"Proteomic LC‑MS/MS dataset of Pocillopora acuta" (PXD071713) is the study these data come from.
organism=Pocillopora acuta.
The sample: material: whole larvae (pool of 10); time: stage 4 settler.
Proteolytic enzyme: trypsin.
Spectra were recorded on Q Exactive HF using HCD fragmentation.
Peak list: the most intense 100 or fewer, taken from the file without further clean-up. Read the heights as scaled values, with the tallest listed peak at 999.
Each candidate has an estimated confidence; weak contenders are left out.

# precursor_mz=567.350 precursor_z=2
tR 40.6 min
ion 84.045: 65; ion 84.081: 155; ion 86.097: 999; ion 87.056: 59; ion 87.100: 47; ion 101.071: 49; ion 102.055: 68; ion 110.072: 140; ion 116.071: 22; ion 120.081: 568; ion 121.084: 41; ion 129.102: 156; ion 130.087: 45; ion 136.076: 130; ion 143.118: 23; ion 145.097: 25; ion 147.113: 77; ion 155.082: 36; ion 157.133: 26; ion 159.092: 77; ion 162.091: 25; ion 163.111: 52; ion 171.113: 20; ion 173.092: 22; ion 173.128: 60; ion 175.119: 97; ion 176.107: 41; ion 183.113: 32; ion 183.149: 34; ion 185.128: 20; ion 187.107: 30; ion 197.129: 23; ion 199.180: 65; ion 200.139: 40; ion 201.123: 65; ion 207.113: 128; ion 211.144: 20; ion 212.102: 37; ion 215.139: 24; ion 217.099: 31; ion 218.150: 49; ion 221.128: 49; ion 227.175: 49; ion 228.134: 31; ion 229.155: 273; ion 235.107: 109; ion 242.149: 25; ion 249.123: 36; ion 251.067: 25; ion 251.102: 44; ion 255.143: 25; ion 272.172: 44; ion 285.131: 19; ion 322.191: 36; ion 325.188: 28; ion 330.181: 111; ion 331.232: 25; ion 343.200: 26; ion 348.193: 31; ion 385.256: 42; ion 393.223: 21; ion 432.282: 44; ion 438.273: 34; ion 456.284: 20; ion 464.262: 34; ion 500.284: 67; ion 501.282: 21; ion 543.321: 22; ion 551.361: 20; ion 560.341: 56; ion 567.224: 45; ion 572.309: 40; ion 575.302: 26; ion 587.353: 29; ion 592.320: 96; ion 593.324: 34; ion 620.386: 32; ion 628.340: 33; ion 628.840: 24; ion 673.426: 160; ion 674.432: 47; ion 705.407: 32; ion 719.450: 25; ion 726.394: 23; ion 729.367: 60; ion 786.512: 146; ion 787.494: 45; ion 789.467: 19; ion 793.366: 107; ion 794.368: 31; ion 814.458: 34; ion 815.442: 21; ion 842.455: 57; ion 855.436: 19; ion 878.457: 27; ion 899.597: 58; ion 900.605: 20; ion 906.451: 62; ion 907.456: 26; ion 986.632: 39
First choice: FSILLQTIAK [0.99]
Intensity explained: 57%; Neutral mass: 1132.685 Da; Residues whose order the peaks leave open: none
Peak assignments: 147.11 (y1 +K); 218.15 (y2 +A); 331.23 (y3 +I); 432.28 (y4 +T); 560.34 (y5 +Q); 673.43 (y6 +L); 786.51 (y7 +L); 899.60 (y8 +I); 986.63 (y9 +S); 235.11 (b2 +FS); 348.19 (b3 +I); 129.10 (y1-H2O); 130.09 (y1-NH3); 200.14 (y2-H2O); 201.12 (y2-NH3); 543.32 (y5-NH3); 217.10 (b2-H2O); 330.18 (b3-H2O); 207.11 (a2); 157.13 (internal-IA-CO); 185.13 (internal-IA); 197.13 (internal-TI-H2O); 199.18 (internal-IL-CO); 215.14 (internal-TI); 227.18 (internal-IL); 242.15 (internal-LQ); 325.19 (internal-LQT-H2O); 343.20 (internal-LQT); 456.28 (internal-LLQT); 84.05 (imm(Q-NH3)); 84.08 (imm(K-NH3)); 86.10 (imm(L/I)); 101.07 (imm(Q)); 120.08 (imm(F)); 87.10 (imm(L/I)+i); 121.08 (imm(F)+i); 674.43 (y6+i); 900.61 (y8+i)